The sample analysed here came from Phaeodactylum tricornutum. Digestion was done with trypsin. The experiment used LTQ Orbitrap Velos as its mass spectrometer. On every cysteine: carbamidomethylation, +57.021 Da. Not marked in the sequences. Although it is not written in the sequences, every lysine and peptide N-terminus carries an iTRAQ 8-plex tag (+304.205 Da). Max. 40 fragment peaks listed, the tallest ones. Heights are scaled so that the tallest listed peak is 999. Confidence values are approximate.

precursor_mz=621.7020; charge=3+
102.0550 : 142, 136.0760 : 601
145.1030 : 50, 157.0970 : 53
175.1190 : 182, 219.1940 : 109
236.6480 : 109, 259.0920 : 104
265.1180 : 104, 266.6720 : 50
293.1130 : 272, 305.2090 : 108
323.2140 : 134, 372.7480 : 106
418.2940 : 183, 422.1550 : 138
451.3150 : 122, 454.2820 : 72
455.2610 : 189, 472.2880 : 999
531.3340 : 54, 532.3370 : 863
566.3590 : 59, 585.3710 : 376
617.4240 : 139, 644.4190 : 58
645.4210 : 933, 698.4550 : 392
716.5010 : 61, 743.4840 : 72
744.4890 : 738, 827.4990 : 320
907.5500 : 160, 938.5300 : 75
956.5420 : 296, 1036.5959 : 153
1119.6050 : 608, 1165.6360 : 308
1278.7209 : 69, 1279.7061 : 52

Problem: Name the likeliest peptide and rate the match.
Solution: LNLVYEELLPSIR
Match probability: 0.99

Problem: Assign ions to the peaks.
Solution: 102.06 (imm E), 136.08 (imm Y), 175.12 (y1), 236.65 (y4++), 259.09 (internal-EE), 265.12 (internal-YE-CO), 293.11 (internal-YE), 418.29 (b1), 422.16 (internal-YEE), 454.28 (y4-H2O), 455.26 (y4-NH3), 472.29 (y4), 532.34 (b2), 585.37 (y5), 617.42 (a3), 645.42 (b3), 698.46 (y6), 716.50 (a4), 744.49 (b4), 827.50 (y7), 907.55 (b5), 938.53 (y8-H2O), 956.54 (y8), 1036.60 (b6), 1119.61 (y9), 1165.64 (b7), 1278.72 (b8)